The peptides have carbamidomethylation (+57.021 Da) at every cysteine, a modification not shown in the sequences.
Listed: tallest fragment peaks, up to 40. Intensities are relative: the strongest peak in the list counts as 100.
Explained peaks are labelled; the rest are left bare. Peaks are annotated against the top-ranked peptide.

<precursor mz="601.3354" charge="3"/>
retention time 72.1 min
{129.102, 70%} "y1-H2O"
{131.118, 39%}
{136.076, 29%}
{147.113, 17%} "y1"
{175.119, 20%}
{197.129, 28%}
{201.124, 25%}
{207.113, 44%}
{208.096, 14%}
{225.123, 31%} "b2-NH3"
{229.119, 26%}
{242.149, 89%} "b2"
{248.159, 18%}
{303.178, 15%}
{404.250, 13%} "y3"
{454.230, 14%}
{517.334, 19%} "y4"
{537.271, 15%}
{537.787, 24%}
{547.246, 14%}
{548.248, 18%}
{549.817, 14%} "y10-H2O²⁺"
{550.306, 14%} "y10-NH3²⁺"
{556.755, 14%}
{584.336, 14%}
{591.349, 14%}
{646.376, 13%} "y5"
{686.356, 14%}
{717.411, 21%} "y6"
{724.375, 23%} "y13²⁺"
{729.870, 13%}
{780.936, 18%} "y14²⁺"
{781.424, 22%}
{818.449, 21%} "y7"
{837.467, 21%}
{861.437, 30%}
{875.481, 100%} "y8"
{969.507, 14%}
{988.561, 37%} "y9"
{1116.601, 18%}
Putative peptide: LQLTTEQIGTAELKEK (prob. 0.99)
Mods: none
Chemical formula: C78H136N20O28
Calculated monoisotopic mass: 1800.9833 Da
Bonds covered: 10 of 15
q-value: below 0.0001
From protein: RNA helicase (BATR1942_21115, A0ABM5M4F1)
Taxon: Bacillus atrophaeus

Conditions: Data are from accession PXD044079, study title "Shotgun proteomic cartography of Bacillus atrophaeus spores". The sample was prepared from Bacillus atrophaeus ATCC 9372. Conditions of this sample: strain: ATCC 9372; material: spores; extract: SDS-PAGE single band, trypsin digest. Proteolysis was carried out with trypsin. Acquired on Q Exactive HF.